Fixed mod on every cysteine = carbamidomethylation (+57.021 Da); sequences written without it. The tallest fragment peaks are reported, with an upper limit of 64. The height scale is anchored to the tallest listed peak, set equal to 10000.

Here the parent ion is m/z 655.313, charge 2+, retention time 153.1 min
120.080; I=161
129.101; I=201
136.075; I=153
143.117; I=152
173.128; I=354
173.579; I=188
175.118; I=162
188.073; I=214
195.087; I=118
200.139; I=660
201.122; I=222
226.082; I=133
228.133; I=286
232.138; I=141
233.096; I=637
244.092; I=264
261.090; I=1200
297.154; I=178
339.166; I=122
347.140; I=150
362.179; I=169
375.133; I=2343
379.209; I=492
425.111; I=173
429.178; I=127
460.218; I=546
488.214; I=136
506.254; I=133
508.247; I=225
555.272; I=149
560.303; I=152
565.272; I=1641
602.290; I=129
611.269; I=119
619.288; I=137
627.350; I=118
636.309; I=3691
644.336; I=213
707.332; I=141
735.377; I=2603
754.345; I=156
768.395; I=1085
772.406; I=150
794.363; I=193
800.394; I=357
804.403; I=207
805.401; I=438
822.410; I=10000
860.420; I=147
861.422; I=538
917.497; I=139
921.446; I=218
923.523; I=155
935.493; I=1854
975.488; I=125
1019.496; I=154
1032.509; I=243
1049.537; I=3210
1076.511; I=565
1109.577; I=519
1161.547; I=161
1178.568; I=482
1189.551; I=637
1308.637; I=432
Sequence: MENISVAGEFGR, 0.99
Modifications: none | Chemical formula: C55H88N16O19S | Theoretical neutral mass: 1308.6132 Da | Share of listed intensity explained: 79% | From protein: Peptidyl-prolyl cis-trans isomerase (APY09_00405, A0A0V8RXU0) | Organism: Schaalia odontolytica | Order not fixed by the main ion series: none
Matched peaks: 120.080 (Imm-F) | 173.128 (internal IS-CO) | 175.118 (y1+) | 200.139 (internal NI-CO) | 201.122 (internal IS) | 226.082 (internal EN-H2O) | 228.133 (internal NI) | 232.138 (y2+) | 233.096 (a2+) | 244.092 (internal EN) | 261.090 (b2+) | 347.140 (a3+) | 362.179 (y3-NH3+) | 375.133 (b3+) | 379.209 (y3+) | 460.218 (a4+) | 488.214 (b4+) | 508.247 (y4+) | 565.272 (y5+) | 619.288 (y6-NH3+) | 636.309 (y6+) | 735.377 (y7+) | 804.403 (y8-H2O+) | 822.410 (y8+) | 935.493 (y9+) | 1032.509 (y10-NH3+) | 1049.537 (y10+) | 1161.547 (y11-NH3+) | 1178.568 (y11+)

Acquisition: Sample origin: Schaalia odontolytica. Digestion of the proteins employed trypsin. Spectra were acquired on Orbitrap Fusion.